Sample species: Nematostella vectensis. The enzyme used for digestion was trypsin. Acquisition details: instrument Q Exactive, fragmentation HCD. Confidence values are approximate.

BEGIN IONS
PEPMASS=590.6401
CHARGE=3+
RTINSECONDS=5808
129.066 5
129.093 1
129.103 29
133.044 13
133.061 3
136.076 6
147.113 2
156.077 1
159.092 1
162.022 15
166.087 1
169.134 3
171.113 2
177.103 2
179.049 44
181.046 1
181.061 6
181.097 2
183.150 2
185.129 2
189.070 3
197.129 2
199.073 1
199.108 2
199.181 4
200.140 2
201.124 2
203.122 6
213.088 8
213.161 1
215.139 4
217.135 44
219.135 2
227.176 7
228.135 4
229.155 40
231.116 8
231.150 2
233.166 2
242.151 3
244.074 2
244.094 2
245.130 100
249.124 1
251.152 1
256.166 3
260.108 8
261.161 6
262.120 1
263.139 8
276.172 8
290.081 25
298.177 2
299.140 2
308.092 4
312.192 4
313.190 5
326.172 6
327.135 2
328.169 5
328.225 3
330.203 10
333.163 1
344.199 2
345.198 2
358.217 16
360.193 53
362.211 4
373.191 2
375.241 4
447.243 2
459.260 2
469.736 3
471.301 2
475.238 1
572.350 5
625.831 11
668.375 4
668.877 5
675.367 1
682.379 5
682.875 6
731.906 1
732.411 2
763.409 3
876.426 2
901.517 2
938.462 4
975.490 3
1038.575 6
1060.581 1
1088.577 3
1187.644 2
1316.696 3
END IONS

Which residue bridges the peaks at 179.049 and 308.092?
Delta = 129.043; match: glutamate (E) (residue mass 129.043).

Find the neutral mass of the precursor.
Taking the proton mass 1.00728 off the m/z and then multiplying by 3 gives 1768.898 Da.

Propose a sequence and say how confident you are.
FKVDNAILHPDIVEC[Carbamidomethyl] 99%

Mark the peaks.
179.049 (y1), 308.092 (y2), 276.172 (b2), 375.241 (b3), 901.517 (b8), 1038.575 (b9), 625.831 (b11++), 682.379 (b12++), 731.906 (b13++), 290.081 (y2-H2O), 358.217 (b3-NH3), 133.044 (Imm-C(cam)), 682.875 (b12++ iso1)

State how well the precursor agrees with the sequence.
Compared with the calculated m/z (590.6345), the error amounts to +9.4 ppm.

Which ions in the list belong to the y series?
y1 and y2.